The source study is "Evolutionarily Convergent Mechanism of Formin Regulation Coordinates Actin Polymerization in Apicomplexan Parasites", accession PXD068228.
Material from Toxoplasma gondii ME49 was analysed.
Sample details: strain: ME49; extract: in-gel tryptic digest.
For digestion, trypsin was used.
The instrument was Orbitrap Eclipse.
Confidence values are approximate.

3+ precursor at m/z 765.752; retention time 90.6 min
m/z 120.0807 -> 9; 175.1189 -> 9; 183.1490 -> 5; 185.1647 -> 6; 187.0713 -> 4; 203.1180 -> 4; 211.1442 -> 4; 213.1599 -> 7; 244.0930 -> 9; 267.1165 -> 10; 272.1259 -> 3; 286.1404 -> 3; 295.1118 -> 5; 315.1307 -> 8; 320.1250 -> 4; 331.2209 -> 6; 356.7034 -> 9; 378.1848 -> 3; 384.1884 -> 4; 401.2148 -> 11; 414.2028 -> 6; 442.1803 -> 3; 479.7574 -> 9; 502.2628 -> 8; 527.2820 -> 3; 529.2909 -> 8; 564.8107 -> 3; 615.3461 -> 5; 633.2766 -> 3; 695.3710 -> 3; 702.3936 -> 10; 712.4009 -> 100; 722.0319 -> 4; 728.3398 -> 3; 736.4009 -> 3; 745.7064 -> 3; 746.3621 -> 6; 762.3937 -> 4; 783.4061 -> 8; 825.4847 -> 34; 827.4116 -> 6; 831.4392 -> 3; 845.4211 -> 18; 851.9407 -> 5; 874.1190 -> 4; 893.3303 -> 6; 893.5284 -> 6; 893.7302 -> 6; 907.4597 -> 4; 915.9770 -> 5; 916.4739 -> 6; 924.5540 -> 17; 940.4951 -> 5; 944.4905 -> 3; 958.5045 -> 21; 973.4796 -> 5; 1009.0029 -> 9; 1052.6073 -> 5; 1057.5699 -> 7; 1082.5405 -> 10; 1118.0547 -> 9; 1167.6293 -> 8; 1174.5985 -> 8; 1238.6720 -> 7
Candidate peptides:
#1 VLAQC[Carbamidomethyl]SSVLVADQVIPLTPER (confidence 0.99)
Modified residues: carbamidomethylation on C5
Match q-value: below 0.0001
From protein: P-type Cu(+) transporter (PMCAA1, A0A125YSP6)
Taxon: Toxoplasma gondii
Measured neutral mass: 2294.234 Da
Stretches of unproven order: V1-L2, A3-V8, P19-E20
Peak annotations: 175.1189 is y1; 401.2148 is y3; 502.2628 is y4; 615.3461 is y5; 712.4009 is y6; 356.7034 is y6^2+; 825.4847 is y7; 924.5540 is y8; 1052.6073 is y9; 1167.6293 is y10; 1238.6720 is y11; 213.1599 is b2; 845.4211 is b8; 958.5045 is b9; 1057.5699 is b10; 384.1884 is y3-NH3; 695.3710 is y6-NH3; 728.3398 is b7-H2O; 827.4116 is b8-H2O; 940.4951 is b9-H2O; 185.1647 is a2; 183.1490 is internal IP-CO; 187.0713 is internal AD; 211.1442 is internal IP; 244.0930 is internal DQ; 286.1404 is internal VAD; 315.1307 is internal ADQ